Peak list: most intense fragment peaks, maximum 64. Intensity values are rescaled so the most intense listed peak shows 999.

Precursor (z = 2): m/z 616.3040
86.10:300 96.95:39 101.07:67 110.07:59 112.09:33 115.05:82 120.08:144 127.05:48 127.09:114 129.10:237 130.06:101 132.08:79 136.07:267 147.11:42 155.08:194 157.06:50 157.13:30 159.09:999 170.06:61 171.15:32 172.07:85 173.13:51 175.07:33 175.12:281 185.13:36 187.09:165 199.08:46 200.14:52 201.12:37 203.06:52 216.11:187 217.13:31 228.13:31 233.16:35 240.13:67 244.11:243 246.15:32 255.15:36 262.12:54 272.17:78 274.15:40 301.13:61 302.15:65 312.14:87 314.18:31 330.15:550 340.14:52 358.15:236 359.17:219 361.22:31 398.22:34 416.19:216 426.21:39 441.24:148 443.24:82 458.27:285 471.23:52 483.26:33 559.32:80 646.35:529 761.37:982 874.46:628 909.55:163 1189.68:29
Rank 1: GGGWIDSTPSVR
Posterior probability: 0.99
Modified residues: none; Error: -4.7 ppm; Share of listed intensity explained: 65%; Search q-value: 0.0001; Species: Nitrospira moscoviensis; Observed mass: 1230.593 Da; Order not fixed by the main ion series: S10-V11
Peak labels: {"86.10": "L/I immonium", "112.09": "R-NH3 immonium", "115.05": "b2", "159.09": "W immonium", "172.07": "b3", "175.07": "int(DS-CO)", "175.12": "y1", "203.06": "int(DS)", "216.11": "int(GW-CO)", "244.11": "int(GW)", "301.13": "int(GGW)", "330.15": "a4", "340.14": "b4-H2O", "358.15": "b4", "361.22": "y3", "441.24": "y4-NH3", "443.24": "a5", "458.27": "y4", "471.23": "b5", "559.32": "y5", "646.35": "y6", "761.37": "y7", "874.46": "y8"}

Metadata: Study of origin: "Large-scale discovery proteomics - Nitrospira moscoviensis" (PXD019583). Sample species: Nitrospira moscoviensis. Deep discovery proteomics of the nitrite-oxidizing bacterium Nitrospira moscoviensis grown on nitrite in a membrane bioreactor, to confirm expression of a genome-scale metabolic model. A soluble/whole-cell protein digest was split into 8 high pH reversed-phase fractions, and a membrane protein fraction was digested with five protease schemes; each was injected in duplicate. Conditions of this sample: run type: fraction series; strain: M-1; genome: NZ_CP011801.1; material: cells; medium: NOB mineral salts medium with nitrite; setting: membrane bioreactor, steady state; extract: soluble protein fraction, high pH reversed-phase fractionated; fraction: high pH fraction 4. The peptides result from digestion with trypsin. Acquisition was done on Q Exactive.